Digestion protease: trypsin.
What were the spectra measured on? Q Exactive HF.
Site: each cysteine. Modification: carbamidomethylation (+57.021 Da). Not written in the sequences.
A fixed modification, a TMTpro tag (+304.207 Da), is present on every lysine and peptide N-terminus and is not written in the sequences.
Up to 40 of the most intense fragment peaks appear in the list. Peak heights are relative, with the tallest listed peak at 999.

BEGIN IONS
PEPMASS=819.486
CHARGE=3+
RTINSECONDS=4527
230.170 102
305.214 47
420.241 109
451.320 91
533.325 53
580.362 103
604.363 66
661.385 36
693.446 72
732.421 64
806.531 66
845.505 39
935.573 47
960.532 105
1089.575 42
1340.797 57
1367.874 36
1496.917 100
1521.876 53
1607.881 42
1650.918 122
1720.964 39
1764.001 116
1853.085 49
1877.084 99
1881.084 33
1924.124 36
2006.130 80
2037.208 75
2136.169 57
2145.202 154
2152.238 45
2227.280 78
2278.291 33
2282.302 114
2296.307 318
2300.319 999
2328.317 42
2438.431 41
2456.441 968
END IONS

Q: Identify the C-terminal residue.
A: The residue is lysine (K).

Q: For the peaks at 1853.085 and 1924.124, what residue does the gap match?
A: The residue matching the gap of 71.039 is alanine (A), residue mass 71.037.

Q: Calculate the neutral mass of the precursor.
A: Mass (neutral) 2455.436 Da, computed as (m/z − 1.00728) × 3.

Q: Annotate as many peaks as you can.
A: 451.32 -> y1, 580.36 -> y2, 693.45 -> y3, 806.53 -> y4, 935.57 -> y5, 1367.87 -> y6, 1496.92 -> y7, 1853.09 -> y11, 1924.12 -> y12, 2037.21 -> y13, 420.24 -> b1, 533.33 -> b2, 604.36 -> b3, 661.39 -> b4, 732.42 -> b5, 845.51 -> b6, 960.53 -> b7, 1089.58 -> b8, 1521.88 -> b9, 1650.92 -> b10, 1764.00 -> b11, 1877.08 -> b12, 2006.13 -> b13, 2456.44 -> precursor, 305.21 -> whole tag

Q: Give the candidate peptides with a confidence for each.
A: DLAGALDEKELIEK - almost certain, 99%